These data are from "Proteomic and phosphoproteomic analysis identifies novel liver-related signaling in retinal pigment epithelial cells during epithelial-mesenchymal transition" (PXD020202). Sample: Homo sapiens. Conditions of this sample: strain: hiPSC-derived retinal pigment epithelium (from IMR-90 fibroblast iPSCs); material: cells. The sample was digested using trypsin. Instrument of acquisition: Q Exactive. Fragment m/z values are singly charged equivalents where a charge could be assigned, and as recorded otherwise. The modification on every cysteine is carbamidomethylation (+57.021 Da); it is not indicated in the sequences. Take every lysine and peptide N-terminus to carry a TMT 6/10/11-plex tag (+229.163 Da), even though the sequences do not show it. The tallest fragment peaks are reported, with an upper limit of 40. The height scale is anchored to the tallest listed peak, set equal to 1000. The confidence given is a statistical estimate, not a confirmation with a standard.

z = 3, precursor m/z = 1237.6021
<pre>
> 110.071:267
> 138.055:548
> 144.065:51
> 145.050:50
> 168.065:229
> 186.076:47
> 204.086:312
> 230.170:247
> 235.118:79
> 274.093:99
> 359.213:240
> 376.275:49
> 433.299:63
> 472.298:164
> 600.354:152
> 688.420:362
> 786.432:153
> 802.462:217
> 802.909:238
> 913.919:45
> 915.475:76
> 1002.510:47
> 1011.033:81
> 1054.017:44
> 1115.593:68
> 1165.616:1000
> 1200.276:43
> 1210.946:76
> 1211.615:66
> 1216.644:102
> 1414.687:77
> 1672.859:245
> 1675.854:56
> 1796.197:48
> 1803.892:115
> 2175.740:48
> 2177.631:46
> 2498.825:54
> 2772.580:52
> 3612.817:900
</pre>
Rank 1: EIQWESLTTSAAEGAHPS[Phospho]PLMPHENPASGK
Estimated confidence: secure
Modified residues: phosphorylation on S18
Calculated monoisotopic mass: 3709.7853 Da
Share of listed intensity explained: 55%
Bonds covered: 15 of 29
Protein match: G-protein coupled receptor 143 (GPR143, P51810)
Residues: 326-355
Measured neutral mass: 3709.784 Da
Order not fixed by the main ion series: T9-E13, G14-A15, H16-M21, P22-E24, P26-S28
Peak assignments:
y9	1165.62
y5	688.42
imm(H)	110.07
cleaved tag	230.17
y14-98	1672.86
b1	359.21
y6	802.46
b2	472.30
b4	786.43
b3	600.35
b15	1803.89
b8	1216.64
int HP	235.12
b5	915.48
b7	1115.59
y2	433.30
b13	1675.85
y1	376.28
b6	1002.51
b18-98^2	1054.02